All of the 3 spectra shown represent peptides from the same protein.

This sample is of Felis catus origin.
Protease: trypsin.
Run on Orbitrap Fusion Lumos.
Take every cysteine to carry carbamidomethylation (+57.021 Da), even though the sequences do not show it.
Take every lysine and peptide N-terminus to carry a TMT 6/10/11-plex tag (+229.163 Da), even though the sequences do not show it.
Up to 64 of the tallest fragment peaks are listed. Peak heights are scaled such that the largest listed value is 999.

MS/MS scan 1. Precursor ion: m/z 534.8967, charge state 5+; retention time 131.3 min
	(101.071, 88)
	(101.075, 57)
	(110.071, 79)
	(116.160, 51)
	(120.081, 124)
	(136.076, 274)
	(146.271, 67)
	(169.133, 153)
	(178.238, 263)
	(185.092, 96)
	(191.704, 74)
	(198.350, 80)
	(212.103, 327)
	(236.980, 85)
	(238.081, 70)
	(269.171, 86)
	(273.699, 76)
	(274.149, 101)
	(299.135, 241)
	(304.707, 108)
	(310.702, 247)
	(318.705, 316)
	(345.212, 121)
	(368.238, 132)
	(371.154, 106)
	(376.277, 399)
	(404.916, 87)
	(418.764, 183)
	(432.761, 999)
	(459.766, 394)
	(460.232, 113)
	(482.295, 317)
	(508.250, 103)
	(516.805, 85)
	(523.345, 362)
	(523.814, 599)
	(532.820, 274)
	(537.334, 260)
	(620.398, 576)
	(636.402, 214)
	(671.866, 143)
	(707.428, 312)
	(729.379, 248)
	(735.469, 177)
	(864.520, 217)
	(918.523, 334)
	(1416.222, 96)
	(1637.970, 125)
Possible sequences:
1. GLHVVEVTYDDVPVPNSPFK 0.99
Interpreted peaks: 110.071 immonium H, 120.081 immonium F, 136.076 immonium Y, 185.092 internal SP, 212.103 internal PN, 269.171 b3^2, 299.135 internal PNS, 310.702 y3^2, 318.705 b4^2, 345.212 y4-H2O^2, 368.238 b5^2, 376.277 y1, 432.761 b6^2, 459.766 y6^2, 482.295 b7^2, 523.345 y2, 523.814 b8-H2O^2, 532.820 b8^2, 537.334 b3, 620.398 y3, 636.402 b4, 671.866 b10^2, 707.428 y4, 729.379 b11^2, 735.469 b5, 864.520 b6, 918.523 y6

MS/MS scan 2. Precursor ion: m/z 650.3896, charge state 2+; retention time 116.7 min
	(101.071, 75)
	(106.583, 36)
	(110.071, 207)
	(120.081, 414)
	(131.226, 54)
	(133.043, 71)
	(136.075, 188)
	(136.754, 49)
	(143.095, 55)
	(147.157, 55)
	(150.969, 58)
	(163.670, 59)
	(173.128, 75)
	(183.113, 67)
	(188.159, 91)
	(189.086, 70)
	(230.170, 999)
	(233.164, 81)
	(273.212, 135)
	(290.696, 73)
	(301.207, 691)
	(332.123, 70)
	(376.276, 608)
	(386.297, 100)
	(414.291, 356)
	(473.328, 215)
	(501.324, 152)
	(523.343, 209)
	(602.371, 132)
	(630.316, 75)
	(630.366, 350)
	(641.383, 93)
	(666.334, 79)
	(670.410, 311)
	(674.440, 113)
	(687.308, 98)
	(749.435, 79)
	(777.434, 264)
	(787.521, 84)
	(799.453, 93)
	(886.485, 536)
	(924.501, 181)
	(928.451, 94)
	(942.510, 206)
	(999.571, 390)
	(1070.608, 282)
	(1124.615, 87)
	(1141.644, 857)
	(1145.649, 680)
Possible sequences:
1. AISEFFK 0.99
Interpreted peaks: 120.081 immonium F, 230.170 whole tag, 273.212 a1, 301.207 b1, 376.276 y1, 386.297 a2, 414.291 b2, 473.328 a3, 501.324 b3, 523.343 y2, 602.371 a4, 630.366 b4, 641.383 prec-H2O^2, 670.410 y3, 749.435 a5, 777.434 b5, 799.453 y4, 886.485 y5, 924.501 b6, 999.571 y6

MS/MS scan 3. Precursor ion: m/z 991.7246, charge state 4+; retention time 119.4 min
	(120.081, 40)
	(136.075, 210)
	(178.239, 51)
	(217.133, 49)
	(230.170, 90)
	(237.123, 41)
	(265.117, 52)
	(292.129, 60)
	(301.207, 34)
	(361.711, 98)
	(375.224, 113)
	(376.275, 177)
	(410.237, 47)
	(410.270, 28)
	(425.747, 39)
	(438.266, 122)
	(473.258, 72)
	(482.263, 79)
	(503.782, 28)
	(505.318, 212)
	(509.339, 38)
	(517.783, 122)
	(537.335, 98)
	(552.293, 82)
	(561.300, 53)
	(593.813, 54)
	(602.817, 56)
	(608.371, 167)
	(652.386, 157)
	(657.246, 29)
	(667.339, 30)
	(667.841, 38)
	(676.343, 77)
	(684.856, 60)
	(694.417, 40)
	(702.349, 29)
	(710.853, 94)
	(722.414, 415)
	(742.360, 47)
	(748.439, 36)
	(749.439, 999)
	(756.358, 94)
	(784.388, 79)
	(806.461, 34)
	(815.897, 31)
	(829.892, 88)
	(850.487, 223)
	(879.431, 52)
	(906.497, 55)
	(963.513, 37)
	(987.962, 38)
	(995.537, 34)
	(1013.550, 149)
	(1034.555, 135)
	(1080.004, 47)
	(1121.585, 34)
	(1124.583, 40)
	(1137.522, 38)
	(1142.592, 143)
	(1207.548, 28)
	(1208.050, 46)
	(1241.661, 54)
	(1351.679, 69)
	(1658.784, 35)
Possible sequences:
1. AHVANPSGASTECFVTDNADGTYQVEYTPFEK 0.99
Interpreted peaks: 120.081 immonium F, 136.075 immonium Y, 230.170 whole tag, 237.123 internal TY-CO, 265.117 internal TY, 292.129 internal YQ, 301.207 b1, 361.711 b5^2, 375.224 y4^2, 376.275 y1, 410.237 b6^2, 410.270 a2, 425.747 y5^2, 438.266 b2, 473.258 b8-H2O^2, 482.263 b8^2, 505.318 y2, 509.339 a3, 517.783 b9^2, 537.335 b3, 552.293 b10-H2O^2, 561.300 b10^2, 602.817 b11-H2O^2, 608.371 b4, 652.386 y3, 667.339 b12-H2O^2, 667.841 b12-H2O^2+i, 676.343 b12^2, 694.417 a5, 722.414 b5, 749.439 y4, 756.358 b13^2, 829.892 b14^2, 850.487 y5, 879.431 b15^2, 906.497 b7, 963.513 b8, 995.537 y6-H2O, 1013.550 y6, 1034.555 b9, 1080.004 b19^2, 1121.585 b10, 1124.583 y7-H2O, 1137.522 b20^2, 1142.592 y7, 1207.548 b22-H2O^2, 1208.050 b22-H2O^2+i, 1241.661 y8, 1351.679 b12, 1658.784 b14

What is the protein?
Calponin-homology (CH) domain-containing protein (FLNB, A0ABI7YC43).